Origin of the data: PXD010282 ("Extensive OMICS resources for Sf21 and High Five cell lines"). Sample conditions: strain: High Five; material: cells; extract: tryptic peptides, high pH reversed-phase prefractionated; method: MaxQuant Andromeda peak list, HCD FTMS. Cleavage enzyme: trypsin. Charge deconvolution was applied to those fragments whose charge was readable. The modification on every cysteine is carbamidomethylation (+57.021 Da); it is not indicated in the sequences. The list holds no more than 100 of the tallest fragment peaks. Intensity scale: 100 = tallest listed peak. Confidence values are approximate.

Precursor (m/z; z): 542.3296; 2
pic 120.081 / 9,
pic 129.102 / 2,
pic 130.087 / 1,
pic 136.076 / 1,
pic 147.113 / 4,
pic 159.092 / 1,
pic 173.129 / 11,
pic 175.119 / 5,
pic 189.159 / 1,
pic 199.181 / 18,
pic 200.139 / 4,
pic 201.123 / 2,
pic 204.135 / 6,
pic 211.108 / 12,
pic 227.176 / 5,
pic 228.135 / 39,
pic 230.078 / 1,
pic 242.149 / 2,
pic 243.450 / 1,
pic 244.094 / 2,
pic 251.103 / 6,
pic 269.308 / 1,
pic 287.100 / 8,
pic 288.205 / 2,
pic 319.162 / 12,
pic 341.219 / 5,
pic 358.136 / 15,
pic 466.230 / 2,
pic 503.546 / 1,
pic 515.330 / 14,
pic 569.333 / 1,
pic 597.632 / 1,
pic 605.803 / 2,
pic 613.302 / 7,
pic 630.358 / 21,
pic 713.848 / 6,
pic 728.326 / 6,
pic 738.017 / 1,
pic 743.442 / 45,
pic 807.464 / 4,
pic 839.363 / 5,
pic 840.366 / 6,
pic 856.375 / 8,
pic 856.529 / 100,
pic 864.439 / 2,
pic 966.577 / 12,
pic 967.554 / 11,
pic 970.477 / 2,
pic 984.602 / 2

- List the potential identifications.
  VQIIDNLLR
Chance of being right: 0.99
Other candidates: none in contention

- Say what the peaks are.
  175.119 y(1); 199.181 int. II-CO; 200.139 a(2); 211.108 b(2)-NH3; 227.176 int. II; 228.135 b(2); 230.078 int. DN; 242.149 int. QI; 288.205 y(2); 341.219 b(3); 515.330 y(4); 569.333 b(5); 630.358 y(5); 743.442 y(6); 856.529 y(7); 966.577 y(8)-H2O; 967.554 y(8)-NH3

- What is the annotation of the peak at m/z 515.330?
  The ion y(4) gives the peak at m/z 515.330; it corresponds to the last 4 residues (NLLR), charge 1+.

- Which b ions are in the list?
  b2, b3 and b5.

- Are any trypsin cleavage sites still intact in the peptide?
  There are none.